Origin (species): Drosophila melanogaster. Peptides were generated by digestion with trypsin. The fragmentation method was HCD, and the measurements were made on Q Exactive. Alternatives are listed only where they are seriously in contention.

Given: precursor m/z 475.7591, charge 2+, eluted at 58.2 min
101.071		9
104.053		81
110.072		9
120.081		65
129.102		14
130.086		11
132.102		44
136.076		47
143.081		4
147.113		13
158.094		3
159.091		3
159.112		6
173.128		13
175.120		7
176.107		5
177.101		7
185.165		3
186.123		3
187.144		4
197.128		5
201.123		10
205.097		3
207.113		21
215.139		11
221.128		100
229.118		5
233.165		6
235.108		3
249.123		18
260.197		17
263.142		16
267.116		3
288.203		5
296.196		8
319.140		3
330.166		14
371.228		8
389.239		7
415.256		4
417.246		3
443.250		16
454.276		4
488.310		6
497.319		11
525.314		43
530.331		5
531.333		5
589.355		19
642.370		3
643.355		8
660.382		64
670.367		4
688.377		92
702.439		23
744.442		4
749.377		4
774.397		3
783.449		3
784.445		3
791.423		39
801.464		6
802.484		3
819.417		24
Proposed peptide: RPLSAYML
How sure: probable, 95%
Chemical formula: C43H71N11O11S | Monoisotopic mass: 949.5055 Da | Precursor error: -2.0 ppm | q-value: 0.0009 | Termini: one end was not made by the enzyme | Residues the ladder does not order: R1-S4
Fragment ions:
101.071		9 (?)
104.053		81 (immonium M)
110.072		9 (?)
120.081		65 (?)
129.102		14 (?)
130.086		11 (?)
132.102		44 (y1)
136.076		47 (immonium Y)
143.081		4 (?)
147.113		13 (?)
158.094		3 (?)
159.091		3 (?)
159.112		6 (?)
173.128		13 (?)
175.120		7 (?)
176.107		5 (?)
177.101		7 (?)
185.165		3 (?)
186.123		3 (?)
187.144		4 (?)
197.128		5 (?)
201.123		10 (?)
205.097		3 (?)
207.113		21 (?)
215.139		11 (?)
221.128		100 (?)
229.118		5 (?)
233.165		6 (?)
235.108		3 (?)
249.123		18 (?)
260.197		17 (?)
263.142		16 (y2)
267.116		3 (?)
288.203		5 (?)
296.196		8 (?)
319.140		3 (?)
330.166		14 (?)
371.228		8 (?)
389.239		7 (?)
415.256		4 (?)
417.246		3 (?)
443.250		16 (?)
454.276		4 (b4)
488.310		6 (?)
497.319		11 (a5)
525.314		43 (b5)
530.331		5 (?)
531.333		5 (?)
589.355		19 (?)
642.370		3 (?)
643.355		8 (?)
660.382		64 (a6)
670.367		4 (b6-H2O)
688.377		92 (b6)
702.439		23 (?)
744.442		4 (?)
749.377		4 (?)
774.397		3 (?)
783.449		3 (?)
784.445		3 (?)
791.423		39 (a7)
801.464		6 (?)
802.484		3 (?)
819.417		24 (b7)